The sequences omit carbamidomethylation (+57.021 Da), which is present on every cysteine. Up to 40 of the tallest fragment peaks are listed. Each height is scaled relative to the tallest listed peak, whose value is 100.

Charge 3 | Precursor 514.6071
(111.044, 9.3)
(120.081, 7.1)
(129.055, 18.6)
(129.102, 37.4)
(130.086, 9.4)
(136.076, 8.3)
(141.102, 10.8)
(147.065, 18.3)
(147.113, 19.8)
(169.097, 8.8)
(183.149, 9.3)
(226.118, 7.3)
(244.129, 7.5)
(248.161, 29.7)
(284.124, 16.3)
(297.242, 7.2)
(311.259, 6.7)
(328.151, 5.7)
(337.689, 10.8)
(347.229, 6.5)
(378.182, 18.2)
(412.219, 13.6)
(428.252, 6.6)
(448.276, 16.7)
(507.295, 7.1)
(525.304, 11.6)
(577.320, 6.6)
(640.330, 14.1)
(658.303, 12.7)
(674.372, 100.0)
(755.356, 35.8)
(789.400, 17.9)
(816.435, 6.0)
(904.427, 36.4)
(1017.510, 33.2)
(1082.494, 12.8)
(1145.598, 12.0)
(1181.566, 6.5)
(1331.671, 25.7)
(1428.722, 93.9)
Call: IPADKLDDPETVTK (99%)
Modified residues: none; Formula: C67H112N16O25; Precursor error: +0.7 ppm; Bond coverage: 12 of 13; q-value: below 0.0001; Source protein: FAD-binding domain-containing protein (SMACR_00905, A0A8S8ZLP1); Position in protein: 332-345; Organism: Sordaria macrospora
Peak annotations: 147.11 -> y1, 248.16 -> y2, 347.23 -> y3, 448.28 -> y4, 577.32 -> y5, 674.37 -> y6, 337.69 -> y6++, 789.40 -> y7, 904.43 -> y8, 1017.51 -> y9, 1145.60 -> y10, 1331.67 -> y12, 1428.72 -> y13, 525.30 -> b5, 129.10 -> y1-H2O, 130.09 -> y1-NH3, 507.30 -> b5-H2O, 183.15 -> a2, 141.10 -> internal PA-CO, 169.10 -> internal PA, 244.13 -> internal DK, 284.12 -> internal PAD, 328.15 -> internal PET, 412.22 -> internal PADK, 428.25 -> internal ADKL, 640.33 -> internal PADKLD

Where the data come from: The sample was taken from Sordaria macrospora. Peptides were generated by digestion with trypsin.